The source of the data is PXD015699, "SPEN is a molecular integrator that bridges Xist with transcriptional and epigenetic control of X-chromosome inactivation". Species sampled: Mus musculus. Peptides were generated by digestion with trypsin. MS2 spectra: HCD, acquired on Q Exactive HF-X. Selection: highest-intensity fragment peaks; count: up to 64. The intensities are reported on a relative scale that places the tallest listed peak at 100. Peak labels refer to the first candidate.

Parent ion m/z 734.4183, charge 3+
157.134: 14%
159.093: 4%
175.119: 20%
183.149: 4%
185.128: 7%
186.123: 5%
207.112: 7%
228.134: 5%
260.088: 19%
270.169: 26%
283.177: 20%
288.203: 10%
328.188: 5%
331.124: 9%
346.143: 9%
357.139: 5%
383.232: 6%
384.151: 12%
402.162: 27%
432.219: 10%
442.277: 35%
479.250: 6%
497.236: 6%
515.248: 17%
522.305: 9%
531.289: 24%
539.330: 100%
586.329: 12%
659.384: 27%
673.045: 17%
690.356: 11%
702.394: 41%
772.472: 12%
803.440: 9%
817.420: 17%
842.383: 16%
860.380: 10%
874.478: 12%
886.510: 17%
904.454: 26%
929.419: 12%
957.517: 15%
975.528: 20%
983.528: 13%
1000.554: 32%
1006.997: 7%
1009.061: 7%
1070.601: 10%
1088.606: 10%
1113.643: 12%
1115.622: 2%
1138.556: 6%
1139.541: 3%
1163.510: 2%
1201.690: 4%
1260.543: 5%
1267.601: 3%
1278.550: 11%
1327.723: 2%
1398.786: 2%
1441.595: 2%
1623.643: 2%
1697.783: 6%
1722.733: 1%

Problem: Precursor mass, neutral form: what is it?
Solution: Applying (m/z − 1.00728) × 3 yields 2200.233 Da.

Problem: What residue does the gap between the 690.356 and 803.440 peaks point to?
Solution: The separation is 113.084, consistent with leucine or isoleucine (L/I) at residue mass 113.084.

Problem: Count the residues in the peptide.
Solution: It contains 20 residues.

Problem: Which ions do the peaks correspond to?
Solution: 175.12 y1; 432.22 y3; 531.29 y4; 659.38 y5; 772.47 y6; 886.51 y7; 1000.55 y8; 1113.64 y9; 1009.06 y18++; 673.05 y18+++; 185.13 b2; 690.36 b7; 803.44 b8; 874.48 b9; 975.53 b10; 1088.61 b11; 1201.69 b12; 983.53 y8-NH3; 957.52 b10-H2O; 1070.60 b11-H2O; 157.13 a2; 328.19 int(DVL)

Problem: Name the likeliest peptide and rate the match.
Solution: AIGPHDVLATLLNNLKVQER
Chance of being right: 99%
Runners-up: none close